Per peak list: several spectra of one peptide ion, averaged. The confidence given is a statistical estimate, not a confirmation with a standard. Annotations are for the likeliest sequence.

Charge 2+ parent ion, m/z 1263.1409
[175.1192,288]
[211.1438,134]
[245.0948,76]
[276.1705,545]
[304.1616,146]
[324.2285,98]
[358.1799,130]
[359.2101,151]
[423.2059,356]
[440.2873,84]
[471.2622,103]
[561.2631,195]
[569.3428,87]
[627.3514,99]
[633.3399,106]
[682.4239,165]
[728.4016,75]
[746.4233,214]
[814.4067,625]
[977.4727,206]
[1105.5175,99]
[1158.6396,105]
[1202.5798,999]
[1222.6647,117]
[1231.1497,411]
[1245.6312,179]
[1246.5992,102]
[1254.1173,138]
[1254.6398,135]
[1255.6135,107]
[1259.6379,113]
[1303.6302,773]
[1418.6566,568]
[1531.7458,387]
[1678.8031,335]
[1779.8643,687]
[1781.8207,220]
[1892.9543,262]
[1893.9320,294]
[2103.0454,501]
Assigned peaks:
175.12,y_1
211.14,internal PI
245.09,internal M[Oxidation]P
276.17,b_2
304.16,y_2
324.23,internal PII
358.18,internal M[Oxidation]PI
359.21,b_3-CH4SO
423.21,b_3
471.26,internal M[Oxidation]PII
561.26,y_5
569.34,b_5-CH4SO
633.34,b_5
682.42,b_6-CH4SO
746.42,b_6
814.41,y_8
977.47,y_9
1105.52,y_11
1202.58,y_12
1222.66,b_10
1231.15,prec-CH4SO++
1254.12,prec-H2O++
1254.64,prec-NH3++
1303.63,y_13
1418.66,y_14
1531.75,y_15
1678.80,y_16
1779.86,y_17
1892.95,y_18
1893.93,y_18 isotope
2103.05,y_20
Putative peptide: FKM[Oxidation]PIITFIDTPGAYPGVGAEER
Confidence in the match: high
Intensity explained: 90%; Bond coverage: 15 of 22; Protein match: Acetyl-coenzyme A carboxylase carboxyl transferase subunit alpha (accA, P0ABD5); Residues: 153-175; Species: Escherichia coli; Stretches of unproven order: F1-K2, P4-I5, G13-A14, P16-V18, G19-E21

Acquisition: Sample species: Escherichia coli. Ions fragmented via HCD.